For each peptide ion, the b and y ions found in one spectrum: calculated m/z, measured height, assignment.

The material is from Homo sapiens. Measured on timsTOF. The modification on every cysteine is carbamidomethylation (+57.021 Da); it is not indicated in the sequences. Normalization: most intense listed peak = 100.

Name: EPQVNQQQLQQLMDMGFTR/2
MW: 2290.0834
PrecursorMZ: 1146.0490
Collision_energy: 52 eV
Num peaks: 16
276.167 100 y2
423.235 63 y3
454.230 37 b4
480.257 80 y4
611.297 49 y5
696.331 35 b6
726.324 31 y6
824.390 50 b7
857.364 15 y7
952.448 38 b8
970.448 12 y8
1098.507 20 y9
1193.591 22 b10
1226.566 66 y10
1565.774 20 b13
1595.767 12 y13

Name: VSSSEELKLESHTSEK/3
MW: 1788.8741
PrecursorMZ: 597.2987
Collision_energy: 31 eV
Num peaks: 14
276.155 47 y2
363.187 49 y3
464.235 97 y4
650.841 36 y11(2+)
688.326 34 y6
715.362 44 y12(2+)
732.341 13 b7
758.878 44 y13(2+)
802.394 43 y14(2+)
817.369 30 y7
822.392 48 b15(2+)
845.910 100 y15(2+)
930.453 34 y8
1058.548 33 y9

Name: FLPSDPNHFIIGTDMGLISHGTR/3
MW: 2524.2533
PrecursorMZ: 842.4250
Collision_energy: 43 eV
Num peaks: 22
279.143 72 y5(2+)
445.245 56 b4
454.717 89 b8(2+)
470.247 76 y4
557.279 40 y5
657.324 42 b6
670.363 10 y6
679.348 50 y13(2+)
783.447 43 y7
809.424 41 y15(2+)
840.469 37 y8
843.403 26 b15(2+)
877.954 22 y16(2+)
908.426 39 b8
971.509 21 y9
983.502 79 y18(2+)
984.998 94 b18(2+)
1084.531 100 y20(2+)
1133.058 11 y21(2+)
1187.584 31 y11
1244.605 45 y12
1281.663 45 b11

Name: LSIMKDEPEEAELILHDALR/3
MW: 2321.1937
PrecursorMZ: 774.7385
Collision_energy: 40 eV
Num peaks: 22
359.240 48 y3
474.267 23 y4
475.793 48 y8(2+)
575.833 50 y10(2+)
586.779 100 b10(2+)
611.326 50 y5
622.297 70 b11(2+)
686.819 57 b12(2+)
724.410 33 y6
743.361 54 b13(2+)
753.402 60 y13(2+)
817.412 69 b7
817.923 55 y14(2+)
837.494 19 y7
939.484 72 y16(2+)
950.578 62 y8
1061.546 50 y18(2+)
1079.621 46 y9
1150.658 39 y10
1172.550 28 b10
1243.588 61 b11
1279.700 30 y11

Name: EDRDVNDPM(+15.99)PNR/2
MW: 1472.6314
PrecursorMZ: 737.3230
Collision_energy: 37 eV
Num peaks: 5
516.205 73 b4
630.303 76 y5
729.316 100 b6
844.343 36 b7
1073.468 70 y9

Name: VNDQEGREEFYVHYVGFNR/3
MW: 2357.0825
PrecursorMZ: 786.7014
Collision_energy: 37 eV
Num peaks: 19
446.725 98 y7(2+)
493.252 44 y4
496.259 63 y8(2+)
529.231 71 b9(2+)
592.320 65 y5
602.765 45 b10(2+)
651.325 25 y10(2+)
755.383 53 y6
802.360 83 b13(2+)
883.892 100 b14(2+)
892.442 82 y7
928.412 88 b8
933.426 34 b15(2+)
961.937 54 b16(2+)
991.511 28 y8
1057.454 39 b9
1130.014 71 y18(2+)
1204.523 59 b10
1466.655 48 b12

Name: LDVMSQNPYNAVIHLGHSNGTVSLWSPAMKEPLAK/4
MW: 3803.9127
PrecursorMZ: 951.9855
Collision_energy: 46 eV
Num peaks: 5
428.287 100 y4
674.318 92 b6
685.424 98 y6
788.361 74 b7
1071.587 71 y10

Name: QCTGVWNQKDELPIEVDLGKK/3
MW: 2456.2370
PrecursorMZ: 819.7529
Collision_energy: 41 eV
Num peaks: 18
390.144 42 b3
445.313 43 y4
447.166 61 b4
499.798 53 y9(2+)
546.234 30 b5
560.340 25 y5
659.409 6 y6
673.793 31 b11(2+)
732.313 32 b6
788.451 32 y7
835.404 7 b14(2+)
901.535 68 y8
956.512 15 y16(2+)
998.588 100 y9
1006.047 35 y17(2+)
1034.557 39 y18(2+)
1085.081 32 y19(2+)
1355.742 23 y12

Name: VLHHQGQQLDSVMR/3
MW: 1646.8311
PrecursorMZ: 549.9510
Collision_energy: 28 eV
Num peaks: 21
306.159 44 y2
350.219 43 b3
400.712 99 b7(2+)
405.228 46 y3
464.741 68 b8(2+)
487.278 100 b4
492.260 46 y4
517.258 43 y9(2+)
521.283 52 b9(2+)
607.287 98 y5
615.336 46 b5
649.817 60 y11(2+)
672.358 45 b6
718.347 71 y12(2+)
720.371 54 y6
774.889 38 y13(2+)
800.416 18 b7
848.429 31 y7
928.475 45 b8
976.488 31 y8
1033.510 22 y9

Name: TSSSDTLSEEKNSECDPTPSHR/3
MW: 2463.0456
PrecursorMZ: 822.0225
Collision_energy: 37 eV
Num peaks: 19
478.178 100 b5
485.214 61 y8(2+)
496.263 56 y4
579.226 53 b6
593.251 81 y10(2+)
692.310 58 b7
694.363 40 y6
748.323 27 b14(2+)
809.390 41 y7
843.363 96 y14(2+)
885.852 90 b16(2+)
886.879 90 y15(2+)
943.421 99 y16(2+)
984.902 69 b18(2+)
1051.458 55 y18(2+)
1094.974 28 y19(2+)
1098.463 9 y9
1138.490 69 y20(2+)
1182.006 56 y21(2+)